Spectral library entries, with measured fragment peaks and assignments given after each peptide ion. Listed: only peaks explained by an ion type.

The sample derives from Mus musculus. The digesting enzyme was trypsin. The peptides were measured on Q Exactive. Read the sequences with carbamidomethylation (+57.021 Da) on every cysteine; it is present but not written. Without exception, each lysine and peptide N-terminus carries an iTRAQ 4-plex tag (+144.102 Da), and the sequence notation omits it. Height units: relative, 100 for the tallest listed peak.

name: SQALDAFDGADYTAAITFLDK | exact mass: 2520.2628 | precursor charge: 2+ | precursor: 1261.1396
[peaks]
mz:291.215 ab:100 y1
mz:360.200 ab:34 b2
mz:403.242 ab:28 a3
mz:406.243 ab:28 y2
mz:431.237 ab:93 b3
mz:519.328 ab:18 y3
mz:544.320 ab:21 b4
mz:659.347 ab:82 b5
mz:666.393 ab:34 y4
mz:730.388 ab:33 b6
mz:767.447 ab:25 y5
mz:880.529 ab:21 y6
Est. probability: 99%

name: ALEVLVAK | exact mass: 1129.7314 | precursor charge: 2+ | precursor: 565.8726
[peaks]
mz:145.109 ab:32 tag ion
mz:188.150 ab:16 a1
mz:201.124 ab:4 EV-CO internal
mz:213.160 ab:4 VL internal
mz:216.146 ab:34 b1
mz:229.118 ab:6 EV internal
mz:243.134 ab:6 LE internal
mz:291.215 ab:76 y1
mz:301.235 ab:7 a2
mz:329.230 ab:23 b2
mz:342.201 ab:10 LEV internal
mz:362.252 ab:100 y2
mz:430.277 ab:13 a3
mz:455.284 ab:4 LEVL internal
mz:458.273 ab:83 b3
mz:461.320 ab:55 y3
mz:529.347 ab:8 a4
mz:556.867 ab:3 parent-H2O^2
mz:557.342 ab:58 b4
mz:574.405 ab:54 y4
mz:670.426 ab:32 b5
mz:673.473 ab:33 y5
mz:769.495 ab:7 b6
mz:802.518 ab:21 y6
mz:915.600 ab:19 y7
Est. probability: 99%

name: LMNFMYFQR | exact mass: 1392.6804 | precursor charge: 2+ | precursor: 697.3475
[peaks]
mz:101.071 ab:7 Q immonium
mz:104.053 ab:7 M immonium
mz:120.081 ab:36 F immonium
mz:136.076 ab:29 Y immonium
mz:145.108 ab:63 tag ion
mz:158.093 ab:9 y1-NH3
mz:175.119 ab:65 y1
mz:230.198 ab:22 a1
mz:246.090 ab:12 MN internal
mz:258.193 ab:44 b1
mz:262.118 ab:21 NF internal
mz:276.134 ab:16 FQ internal
mz:283.144 ab:7 YF-CO internal
mz:286.151 ab:24 y2-NH3
mz:295.111 ab:8 MY internal
mz:303.178 ab:10 y2
mz:311.138 ab:5 YF internal
mz:389.234 ab:9 b2
mz:393.158 ab:33 MNF internal
mz:433.220 ab:13 y3-NH3
mz:442.180 ab:8 FMY internal
mz:450.246 ab:13 y3
mz:475.280 ab:8 a3
mz:503.277 ab:29 b3
mz:556.221 ab:5 NFMY internal
mz:596.282 ab:9 y4-NH3
mz:613.310 ab:19 y4
mz:622.350 ab:15 a4
mz:650.346 ab:44 b4
mz:744.350 ab:30 y5
mz:781.387 ab:23 b5
mz:891.418 ab:29 y6
mz:944.450 ab:5 b6
mz:988.437 ab:12 y7-NH3
mz:1005.461 ab:49 y7
mz:1119.472 ab:5 y8-NH3
mz:1136.501 ab:100 y8
Est. probability: 99%

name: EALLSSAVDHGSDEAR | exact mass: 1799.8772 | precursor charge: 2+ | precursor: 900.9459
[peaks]
mz:110.071 ab:8 H immonium
mz:145.109 ab:18 tag ion
mz:158.092 ab:3 y1-NH3
mz:175.119 ab:24 y1
mz:195.087 ab:4 HG internal
mz:201.124 ab:2 LS internal
mz:225.098 ab:2 DH-CO internal
mz:229.129 ab:3 y2-NH3
mz:246.156 ab:46 y2
mz:253.093 ab:3 DH internal
mz:274.152 ab:37 b1
mz:317.194 ab:9 a2
mz:345.189 ab:66 b2
mz:352.161 ab:4 VDH internal
mz:375.198 ab:33 y3
mz:397.146 ab:6 DHGS internal
mz:430.278 ab:45 a3
mz:458.273 ab:80 b3
mz:543.363 ab:7 a4
mz:571.355 ab:19 b4
mz:634.279 ab:15 y6
mz:640.379 ab:7 b5-H2O
mz:658.389 ab:5 b5
mz:727.412 ab:6 b6-H2O
mz:745.421 ab:3 b6
mz:753.326 ab:4 y7-H2O
mz:754.314 ab:8 y7-NH3
mz:771.338 ab:100 y7
mz:798.449 ab:8 b7-H2O
mz:816.460 ab:3 b7
mz:869.336 ab:4 y8-NH3
mz:886.362 ab:11 y8
mz:985.430 ab:6 y9
mz:1030.563 ab:3 b9
mz:1056.473 ab:7 y10
mz:1143.505 ab:16 y11
mz:1212.530 ab:3 y12-H2O
mz:1213.518 ab:3 y12-NH3
mz:1230.532 ab:27 y12
mz:1325.618 ab:2 y13-H2O
mz:1343.618 ab:15 y13
mz:1456.704 ab:4 y14
mz:1527.737 ab:6 y15
Est. probability: 99%